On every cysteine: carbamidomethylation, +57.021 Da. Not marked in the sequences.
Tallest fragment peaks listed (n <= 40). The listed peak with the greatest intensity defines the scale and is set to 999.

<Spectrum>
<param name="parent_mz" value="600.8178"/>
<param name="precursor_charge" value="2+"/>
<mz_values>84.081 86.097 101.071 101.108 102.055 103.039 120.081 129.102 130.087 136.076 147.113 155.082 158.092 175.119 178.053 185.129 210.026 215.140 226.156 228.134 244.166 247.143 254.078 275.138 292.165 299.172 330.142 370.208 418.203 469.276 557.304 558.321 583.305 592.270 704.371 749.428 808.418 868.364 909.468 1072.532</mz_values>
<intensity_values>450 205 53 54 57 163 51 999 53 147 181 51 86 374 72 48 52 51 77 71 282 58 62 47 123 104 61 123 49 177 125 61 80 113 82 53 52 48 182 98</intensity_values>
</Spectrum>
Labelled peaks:
147.113 → y1 +K
244.166 → y2 +P
808.418 → y7
909.468 → y8 +T
1072.532 → y9 +Y
292.165 → b2 +KY
129.102 → y1-H2O
130.087 → y1-NH3
226.156 → y2-H2O
275.138 → b2-NH3
101.108 → a1
84.081 → immonium K-NH3
120.081 → immonium F
136.076 → immonium Y
Peptide call: KYTTFNTTPK
How sure: 0.99
Mods: none | Monoisotopic mass: 1199.6186 Da | Error: +2.0 ppm | Share of listed intensity explained: 53% | Cleavages seen: 5 of 9 | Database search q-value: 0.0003 | Species: Saccharomyces cerevisiae | Observed mass: 1199.621 Da

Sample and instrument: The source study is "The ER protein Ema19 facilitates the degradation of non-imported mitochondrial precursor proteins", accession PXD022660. The study's record names Chlamydomonas reinhardtii and Saccharomyces cerevisiae. Experimental condition: material: cell lysate; medium: full medium with 2% glucose; extract: GFP-Trap co-immunoprecipitation, on-bead tryptic digest. The digest was prepared with trypsin. Instrument | Q Exactive HF. These are deconvoluted peaks, so an ion of higher charge, the precursor included, can appear at its 1+ m/z.